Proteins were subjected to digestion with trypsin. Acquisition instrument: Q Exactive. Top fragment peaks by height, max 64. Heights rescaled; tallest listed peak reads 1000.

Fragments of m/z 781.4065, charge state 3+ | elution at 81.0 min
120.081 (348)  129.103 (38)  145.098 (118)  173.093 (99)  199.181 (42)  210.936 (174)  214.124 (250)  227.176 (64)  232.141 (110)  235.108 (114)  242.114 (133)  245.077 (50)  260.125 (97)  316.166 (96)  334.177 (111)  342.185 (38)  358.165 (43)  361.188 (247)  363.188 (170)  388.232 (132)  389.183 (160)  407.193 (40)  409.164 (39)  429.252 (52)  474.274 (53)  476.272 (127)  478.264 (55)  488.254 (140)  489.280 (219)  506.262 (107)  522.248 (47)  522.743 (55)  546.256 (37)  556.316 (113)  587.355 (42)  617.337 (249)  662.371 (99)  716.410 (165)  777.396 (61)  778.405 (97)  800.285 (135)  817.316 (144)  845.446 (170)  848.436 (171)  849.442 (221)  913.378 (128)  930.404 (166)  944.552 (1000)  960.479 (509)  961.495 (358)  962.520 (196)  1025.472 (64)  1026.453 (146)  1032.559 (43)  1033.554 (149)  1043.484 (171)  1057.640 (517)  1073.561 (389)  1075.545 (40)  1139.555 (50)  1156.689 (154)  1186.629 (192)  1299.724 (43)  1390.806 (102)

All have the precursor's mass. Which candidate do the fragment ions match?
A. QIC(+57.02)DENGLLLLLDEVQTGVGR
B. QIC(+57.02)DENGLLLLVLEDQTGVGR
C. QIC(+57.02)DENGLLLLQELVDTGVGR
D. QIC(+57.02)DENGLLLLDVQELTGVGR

Answer: A

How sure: 0.99
Peak labels: y9 960.48 | y10 1073.56 | y6 617.34 | y5 489.28 | y18-NH3++ 962.52 | y11 1186.63 | b9 1043.48 | y8 845.45 | b8 930.40 | y7 716.41 | b9-NH3 1026.45 | b7 817.32 | b7-NH3 800.29 | y4 388.23 | b8-NH3 913.38 | y2 232.14 | b9-H2O 1025.47 | b10-NH3 1139.56 | y12 1299.72
Apparently also in the isolation window: TASFVLPMLTLLEK, 2+, precursor 781.95. Ions: b2 173.09 | b3 260.13 | b4 407.19 | b5 506.26 | y8 944.55 | y9 1057.64 | y12 1390.81